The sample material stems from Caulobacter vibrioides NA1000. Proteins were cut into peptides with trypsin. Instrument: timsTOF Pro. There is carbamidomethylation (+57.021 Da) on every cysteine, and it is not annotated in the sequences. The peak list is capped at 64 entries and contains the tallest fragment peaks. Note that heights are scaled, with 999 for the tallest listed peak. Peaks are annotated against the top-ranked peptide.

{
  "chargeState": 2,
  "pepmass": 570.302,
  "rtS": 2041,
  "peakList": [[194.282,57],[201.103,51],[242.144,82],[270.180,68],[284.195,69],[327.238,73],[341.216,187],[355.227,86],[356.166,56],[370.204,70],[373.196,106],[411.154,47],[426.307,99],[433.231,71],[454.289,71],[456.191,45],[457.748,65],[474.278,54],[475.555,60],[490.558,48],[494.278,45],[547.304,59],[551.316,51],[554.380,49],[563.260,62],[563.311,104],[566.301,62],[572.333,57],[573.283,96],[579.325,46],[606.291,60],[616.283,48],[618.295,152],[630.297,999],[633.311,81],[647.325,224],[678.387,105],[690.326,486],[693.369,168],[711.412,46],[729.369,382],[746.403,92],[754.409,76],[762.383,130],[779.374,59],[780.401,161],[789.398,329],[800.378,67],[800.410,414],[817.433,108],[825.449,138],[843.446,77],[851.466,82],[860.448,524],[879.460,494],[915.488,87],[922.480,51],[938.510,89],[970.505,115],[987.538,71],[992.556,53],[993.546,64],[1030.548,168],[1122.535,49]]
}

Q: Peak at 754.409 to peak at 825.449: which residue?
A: The gap is 71.040, which matches alanine (A), residue mass 71.037.

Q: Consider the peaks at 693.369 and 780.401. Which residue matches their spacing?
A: Here the gap is 87.032, a match for serine (S) with its residue mass of 87.032.

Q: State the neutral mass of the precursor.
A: (m/z − 1.00728) × 2 = 1138.589 Da.

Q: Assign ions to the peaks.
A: 563.26 [b6-17] | 693.37 [b7] | 754.41 [y7] | 762.38 [b8-18] | 780.40 [b8] | 825.45 [y8] | 879.46 [b9] | 992.56 [b10]

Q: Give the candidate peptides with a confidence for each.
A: SNLAGHLSVLE [very strong, 99%]

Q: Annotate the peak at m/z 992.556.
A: You are looking at b10 at m/z 992.556, which corresponds to the first 10 residues (SNLAGHLSVL), charge 1+.

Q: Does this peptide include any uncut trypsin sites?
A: Zero.

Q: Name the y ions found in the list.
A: y7 and y8.